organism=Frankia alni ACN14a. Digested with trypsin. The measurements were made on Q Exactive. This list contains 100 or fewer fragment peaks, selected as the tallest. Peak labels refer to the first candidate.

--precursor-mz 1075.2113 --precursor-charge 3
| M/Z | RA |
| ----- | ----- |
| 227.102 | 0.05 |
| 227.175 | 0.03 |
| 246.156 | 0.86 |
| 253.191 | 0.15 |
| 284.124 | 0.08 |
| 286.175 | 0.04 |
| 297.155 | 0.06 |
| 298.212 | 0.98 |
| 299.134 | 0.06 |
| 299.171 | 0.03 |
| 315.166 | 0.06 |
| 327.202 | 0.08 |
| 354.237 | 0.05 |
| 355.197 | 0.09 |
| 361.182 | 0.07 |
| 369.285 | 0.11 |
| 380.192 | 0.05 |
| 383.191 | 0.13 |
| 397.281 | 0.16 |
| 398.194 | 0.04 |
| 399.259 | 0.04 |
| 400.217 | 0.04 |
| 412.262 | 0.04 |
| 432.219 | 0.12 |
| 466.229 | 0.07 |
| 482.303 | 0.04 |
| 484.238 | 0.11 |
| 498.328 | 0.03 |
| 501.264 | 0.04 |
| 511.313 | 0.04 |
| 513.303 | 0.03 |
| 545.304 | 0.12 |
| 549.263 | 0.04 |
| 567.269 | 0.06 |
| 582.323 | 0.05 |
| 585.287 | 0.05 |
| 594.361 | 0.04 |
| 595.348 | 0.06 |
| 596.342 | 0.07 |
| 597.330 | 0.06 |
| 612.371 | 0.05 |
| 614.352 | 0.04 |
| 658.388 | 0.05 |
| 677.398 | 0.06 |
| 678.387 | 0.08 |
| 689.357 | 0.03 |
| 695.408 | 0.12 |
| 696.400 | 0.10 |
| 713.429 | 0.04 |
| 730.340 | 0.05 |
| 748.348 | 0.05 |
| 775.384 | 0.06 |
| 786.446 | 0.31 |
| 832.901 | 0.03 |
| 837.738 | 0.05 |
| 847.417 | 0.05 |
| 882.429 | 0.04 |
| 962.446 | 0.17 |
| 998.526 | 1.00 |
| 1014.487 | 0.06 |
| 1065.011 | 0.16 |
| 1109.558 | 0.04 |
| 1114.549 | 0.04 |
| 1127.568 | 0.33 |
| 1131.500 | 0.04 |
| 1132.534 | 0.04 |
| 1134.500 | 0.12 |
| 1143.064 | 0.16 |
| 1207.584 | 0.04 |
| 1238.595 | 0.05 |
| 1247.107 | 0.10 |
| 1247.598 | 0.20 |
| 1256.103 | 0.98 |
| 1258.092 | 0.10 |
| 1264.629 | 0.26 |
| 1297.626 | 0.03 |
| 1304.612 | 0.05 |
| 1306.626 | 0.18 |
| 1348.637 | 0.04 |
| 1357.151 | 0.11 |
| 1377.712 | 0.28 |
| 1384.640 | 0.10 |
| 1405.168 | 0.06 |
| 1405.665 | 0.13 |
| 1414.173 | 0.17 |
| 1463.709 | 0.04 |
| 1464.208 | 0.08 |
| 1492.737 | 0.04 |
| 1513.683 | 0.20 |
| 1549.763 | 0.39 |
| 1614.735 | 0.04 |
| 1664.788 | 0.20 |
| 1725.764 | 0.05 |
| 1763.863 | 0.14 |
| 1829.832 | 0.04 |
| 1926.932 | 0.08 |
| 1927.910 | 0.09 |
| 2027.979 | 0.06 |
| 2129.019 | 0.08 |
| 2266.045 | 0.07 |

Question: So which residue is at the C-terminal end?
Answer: R = arginine.

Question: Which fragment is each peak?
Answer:
998.526,y9
298.212,b3
1256.103,y23 2+
246.156,y2
1549.763,y14
1127.568,y10
786.446,y7
1377.712,y12
1264.629,y11
1664.788,y15
1247.598,y11-NH3
1306.626,y24 2+
1414.173,y26 2+
397.281,b4
1065.011,y19 2+
1143.064,y21 2+
1763.863,y16
1405.665,y26-NH3 2+
383.191,int(PEGV)
432.219,y4
695.408,b7-H2O
545.304,y5
369.285,a4
484.238,int(PEGVT)
1357.151,y25 2+
696.400,b7-NH3
1247.107,y23-H2O 2+
327.202,int(LVN)
284.124,int(PEG)
1464.208,y27 2+ isotope
1926.932,y17
2129.019,y19
361.182,y3
297.155,int(VNT-H2O)
1014.487,y18 2+
775.384,y14 2+
595.348,b6-NH3
315.166,int(VNT)
1405.168,y26-H2O 2+
2027.979,y18
227.102,int(PE)
380.192,int(LHE)
658.388,y6
585.287,int(PEGVTT)
612.371,b6
594.361,b6-H2O
1207.584,y22 2+
882.429,y16 2+
1348.637,y25-NH3 2+
1463.709,y27 2+
1492.737,y13
1109.558,y10-H2O
1114.549,y20 2+
689.357,y12 2+
227.175,int(LL)
1297.626,y24-H2O 2+
832.901,y15 2+

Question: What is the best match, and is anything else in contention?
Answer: ALLVNTTPEGVTTYVDGDLHEPDQIIADAR (99%)

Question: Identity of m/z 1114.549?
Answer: It is y20 2+ at m/z 1114.549: the last 20 residues (VTTYVDGDLHEPDQIIADAR), charge 2+.

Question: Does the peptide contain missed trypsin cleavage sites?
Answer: The peptide contains none.

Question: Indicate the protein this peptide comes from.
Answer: S-adenosyl methyltransferase (FRAAL5458, Q0REL7), residues 112 to 141.

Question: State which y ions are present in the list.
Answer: y2, y3, y4, y5, y6, y7, y9, y10, y11, y12, y13, y14, y15, y16, y17, y18, y19, y20, y21, y22, y23, y24, y25, y26 and y27.